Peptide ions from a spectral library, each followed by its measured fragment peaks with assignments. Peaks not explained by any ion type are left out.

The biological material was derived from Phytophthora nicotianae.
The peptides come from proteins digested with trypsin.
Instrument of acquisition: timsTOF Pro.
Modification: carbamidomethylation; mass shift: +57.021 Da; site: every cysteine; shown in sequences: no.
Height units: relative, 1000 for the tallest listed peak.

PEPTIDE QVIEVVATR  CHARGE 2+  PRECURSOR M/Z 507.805
Ion at 787.472, int. 1000 (y7)
Ion at 674.386, int. 897 (y6)
Ion at 545.341, int. 304 (y5)
Ion at 528.312, int. 104 (y5-NH3)
Ion at 498.799, int. 191 (precursor-H2O++)
Ion at 470.259, int. 61 (b4)
Ion at 452.256, int. 36 (b4-H2O)
Ion at 446.275, int. 247 (y4)
Ion at 441.275, int. 44 (int VIEV)
Ion at 347.198, int. 158 (y3)
Ion at 324.189, int. 42 (b3-NH3)
Ion at 228.135, int. 59 (b2)
Estimated probability: 99%

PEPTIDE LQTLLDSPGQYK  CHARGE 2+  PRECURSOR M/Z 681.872
Ion at 1232.619, int. 92 (y11-NH3)
Ion at 1231.635, int. 306 (y11-H2O)
Ion at 1121.588, int. 971 (y10)
Ion at 1103.580, int. 109 (y10-H2O)
Ion at 1020.538, int. 369 (y9)
Ion at 907.454, int. 935 (y8)
Ion at 794.372, int. 1000 (y7)
Ion at 771.429, int. 123 (b7)
Ion at 679.339, int. 647 (y6)
Ion at 672.861, int. 77 (precursor-H2O++)
Ion at 592.315, int. 211 (y5)
Ion at 438.277, int. 69 (b4-H2O)
Ion at 343.200, int. 191 (b3)
Ion at 325.188, int. 60 (b3-H2O)
Estimated probability: 99%

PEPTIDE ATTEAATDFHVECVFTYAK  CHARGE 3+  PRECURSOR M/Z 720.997
Ion at 2089.953, int. 96 (y18)
Ion at 1988.910, int. 1000 (y17)
Ion at 1970.903, int. 257 (y17-H2O)
Ion at 1887.862, int. 312 (y16)
Ion at 1758.818, int. 651 (y15)
Ion at 1687.781, int. 505 (y14)
Ion at 1616.747, int. 206 (y13)
Ion at 1515.697, int. 56 (y12)
Ion at 1400.669, int. 148 (y11)
Ion at 1253.601, int. 28 (y10)
Ion at 1116.545, int. 19 (y9)
Ion at 1045.483, int. 22 (y18++)
Ion at 1017.477, int. 26 (y8)
Ion at 994.955, int. 24 (y17++)
Ion at 985.955, int. 11 (y17-H2O++)
Ion at 944.435, int. 16 (y16++)
Ion at 888.431, int. 10 (y7)
Ion at 871.401, int. 24 (y7-NH3)
Ion at 663.642, int. 24 (y17+++)
Ion at 637.292, int. 10 (b12++)
Ion at 629.958, int. 12 (y16+++)
Ion at 545.255, int. 13 (b6)
Ion at 527.242, int. 19 (b6-H2O)
Ion at 474.224, int. 36 (b5)
Ion at 446.224, int. 11 (a5)
Ion at 403.186, int. 46 (b4)
Ion at 385.175, int. 33 (b4-H2O)
Ion at 302.137, int. 22 (int TEA)
Ion at 256.131, int. 17 (b3-H2O)
Estimated probability: 99%